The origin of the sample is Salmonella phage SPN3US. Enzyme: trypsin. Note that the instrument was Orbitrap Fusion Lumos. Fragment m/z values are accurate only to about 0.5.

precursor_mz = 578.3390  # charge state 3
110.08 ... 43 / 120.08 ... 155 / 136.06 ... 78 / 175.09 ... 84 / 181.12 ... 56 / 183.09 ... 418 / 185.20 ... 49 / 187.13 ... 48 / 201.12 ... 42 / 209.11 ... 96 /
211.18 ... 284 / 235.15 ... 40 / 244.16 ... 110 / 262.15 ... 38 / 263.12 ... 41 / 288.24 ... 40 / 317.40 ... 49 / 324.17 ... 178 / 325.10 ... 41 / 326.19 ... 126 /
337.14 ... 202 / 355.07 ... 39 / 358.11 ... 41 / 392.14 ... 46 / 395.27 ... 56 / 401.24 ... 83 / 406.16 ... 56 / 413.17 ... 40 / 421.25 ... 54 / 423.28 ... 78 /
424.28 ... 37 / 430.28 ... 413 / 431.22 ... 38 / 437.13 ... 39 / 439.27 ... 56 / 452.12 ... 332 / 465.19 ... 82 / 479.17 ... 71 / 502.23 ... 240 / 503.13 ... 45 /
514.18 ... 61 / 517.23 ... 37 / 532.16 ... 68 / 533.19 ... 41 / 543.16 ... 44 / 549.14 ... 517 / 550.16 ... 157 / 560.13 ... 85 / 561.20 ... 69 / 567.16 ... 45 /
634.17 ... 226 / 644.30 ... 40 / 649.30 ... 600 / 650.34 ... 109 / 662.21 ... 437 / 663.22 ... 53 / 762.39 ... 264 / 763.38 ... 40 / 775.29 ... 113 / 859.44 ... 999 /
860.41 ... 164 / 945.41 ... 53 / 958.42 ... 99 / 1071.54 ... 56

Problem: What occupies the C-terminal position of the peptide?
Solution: Arginine, i.e. R.

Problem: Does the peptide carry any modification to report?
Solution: Reportable modification: yes; cyclisation to pyroglutamate on the N-terminus.

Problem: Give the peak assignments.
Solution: {"y1+ +R": 175.09, "y2+ +I": 288.24, "y3+ +L": 401.24, "y3++": 201.12, "y4+ +T": 502.23, "y5+ +F": 649.30, "y6+ +L": 762.39, "y7+ +P": 859.44, "y7++": 430.28, "y8+ +V": 958.42, "y9+ +L": 1071.54, "b2+ +[-17.0265]-QP": 209.11, "b3+ +Q": 337.14, "b4+ +D": 452.12, "b5+ +P": 549.14, "b6+ +L": 662.21, "b7+ +L": 775.29, "b5-NH3+": 532.16, "b6-H2O+": 644.30, "a6+": 634.17, "imm. F": 120.08, "y4+ isotope": 503.13, "b5+ isotope": 550.16, "y5+ isotope": 650.34, "b6+ isotope": 663.22, "y6+ isotope": 763.38, "y7+ isotope": 860.41}

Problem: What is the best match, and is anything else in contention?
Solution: {"[-17.0265]-QPQDPLLVPLFTLIR": "99%"}

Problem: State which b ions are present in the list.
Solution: b2, b3, b4, b5, b6 and b7.

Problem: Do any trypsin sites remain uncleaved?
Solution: None.

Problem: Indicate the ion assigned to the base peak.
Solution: The peak at m/z 859.44 is assigned to y7+, which represents the last 7 residues (PLFTLIR), charge 1+.